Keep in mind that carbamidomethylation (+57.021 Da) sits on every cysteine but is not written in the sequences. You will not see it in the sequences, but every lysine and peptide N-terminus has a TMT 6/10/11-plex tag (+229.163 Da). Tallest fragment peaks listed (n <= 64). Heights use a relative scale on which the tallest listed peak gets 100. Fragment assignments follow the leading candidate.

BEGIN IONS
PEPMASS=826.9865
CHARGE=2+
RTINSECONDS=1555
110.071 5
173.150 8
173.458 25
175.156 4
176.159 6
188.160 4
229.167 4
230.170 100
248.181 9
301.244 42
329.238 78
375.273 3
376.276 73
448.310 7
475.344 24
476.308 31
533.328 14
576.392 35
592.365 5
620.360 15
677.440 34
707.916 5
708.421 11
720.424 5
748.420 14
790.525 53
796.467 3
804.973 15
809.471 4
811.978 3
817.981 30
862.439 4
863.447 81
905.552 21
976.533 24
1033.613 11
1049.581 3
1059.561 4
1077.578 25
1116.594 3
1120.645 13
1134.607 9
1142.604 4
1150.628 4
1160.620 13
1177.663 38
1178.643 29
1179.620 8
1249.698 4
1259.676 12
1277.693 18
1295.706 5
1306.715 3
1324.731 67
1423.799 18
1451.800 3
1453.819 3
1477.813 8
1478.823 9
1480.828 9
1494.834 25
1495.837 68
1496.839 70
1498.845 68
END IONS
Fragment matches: y1 +K (376.28) | y2 +V (475.34) | y3 +T (576.39) | y4 +T (677.44) | y5 +L (790.53) | y6 +N(deam) (905.55) | y7 +Q (1033.61) | y8 +S (1120.65) | y9 +G (1177.66) | y10 +F (1324.73) | b1 +V (329.24) | b2 +F (476.31) | b3 +G (533.33) | b4 +S (620.36) | b5 +Q (748.42) | b6 +N(deam) (863.45) | b7 +L (976.53) | b8 +T (1077.58) | b10 +TV (1277.69) | y10-H2O (1306.72) | b8-H2O (1059.56) | b9-H2O (1160.62) | b10-H2O (1259.68) | a1 (301.24) | a2 (448.31) | a4 (592.37) | a5 (720.42) | a8 (1049.58) | a10 (1249.70) | parent-H2O++ (817.98) | whole tag (230.17)
First choice: VFGSQN(deam)LTTVK - 99%
Modifications: deamidation on N6 | Mass error: +2.0 ppm | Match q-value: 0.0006 | Precursor neutral mass: 1651.958 Da | Stretches of unproven order: none

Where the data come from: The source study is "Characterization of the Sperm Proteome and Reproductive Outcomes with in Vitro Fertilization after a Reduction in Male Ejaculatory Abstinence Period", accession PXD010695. The biological source of the sample is Homo sapiens. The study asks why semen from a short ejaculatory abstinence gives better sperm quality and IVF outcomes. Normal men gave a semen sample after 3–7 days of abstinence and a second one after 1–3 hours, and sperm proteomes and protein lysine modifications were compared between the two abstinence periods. Sample details: material: sperm from semen; clinical group: normal. Digestion enzyme: trypsin. Instrument used: Orbitrap Fusion. Fragmentation used: HCD.